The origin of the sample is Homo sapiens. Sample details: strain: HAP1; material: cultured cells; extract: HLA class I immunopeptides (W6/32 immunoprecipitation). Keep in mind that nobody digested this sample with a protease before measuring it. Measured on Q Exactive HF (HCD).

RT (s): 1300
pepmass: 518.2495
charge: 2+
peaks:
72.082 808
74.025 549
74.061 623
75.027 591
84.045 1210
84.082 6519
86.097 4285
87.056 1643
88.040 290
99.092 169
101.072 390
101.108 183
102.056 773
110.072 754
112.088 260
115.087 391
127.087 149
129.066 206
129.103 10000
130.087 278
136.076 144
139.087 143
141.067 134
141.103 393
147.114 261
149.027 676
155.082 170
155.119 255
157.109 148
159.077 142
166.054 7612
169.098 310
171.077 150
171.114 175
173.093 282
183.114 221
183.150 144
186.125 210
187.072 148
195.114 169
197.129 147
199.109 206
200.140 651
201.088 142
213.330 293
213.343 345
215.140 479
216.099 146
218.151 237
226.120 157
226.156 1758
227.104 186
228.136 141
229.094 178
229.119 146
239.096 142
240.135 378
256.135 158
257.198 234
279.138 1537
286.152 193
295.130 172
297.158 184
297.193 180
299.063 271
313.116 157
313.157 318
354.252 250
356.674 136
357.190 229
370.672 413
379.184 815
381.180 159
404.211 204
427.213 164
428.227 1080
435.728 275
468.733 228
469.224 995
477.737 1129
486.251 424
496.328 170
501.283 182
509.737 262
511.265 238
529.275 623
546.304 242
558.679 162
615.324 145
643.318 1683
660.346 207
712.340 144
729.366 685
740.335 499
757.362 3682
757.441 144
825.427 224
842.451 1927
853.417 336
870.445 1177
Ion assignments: 74.061 [imm. T], 84.045 [imm. E-H2O], 86.097 [imm. L/I], 87.056 [imm. N], 102.056 [imm. E], 112.088 [imm. R-NH3], 166.054 [y1], 215.140 [y2-CH4SO], 256.135 [b5-H2O²⁺], 279.138 [y2], 286.152 [b2], 313.157 [b6-H2O²⁺], 357.190 [b3], 370.672 [b7-NH3²⁺], 379.184 [b7²⁺], 427.213 [b8-NH3²⁺], 428.227 [b4], 435.728 [b8²⁺], 486.251 [precursor-CH4SO²⁺], 501.283 [a5], 509.737 [precursor-NH3²⁺], 511.265 [b5-H2O], 529.275 [b5], 615.324 [a6], 643.318 [b6], 729.366 [a7], 740.335 [b7-NH3], 757.362 [b7], 842.451 [a8], 853.417 [b8-NH3], 870.445 [b8]
Peptide call: REAATNNLM[Oxidation]
Assignment confidence: secure
Mods: oxidation on M9; Chemical formula: C40H70N14O16S; Precursor mass error: +2.8 ppm; Explained intensity: 48%; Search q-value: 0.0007; Protein's organism: Homo sapiens; Observed mass: 1034.484 Da; Residues the ladder does not order: R1-E2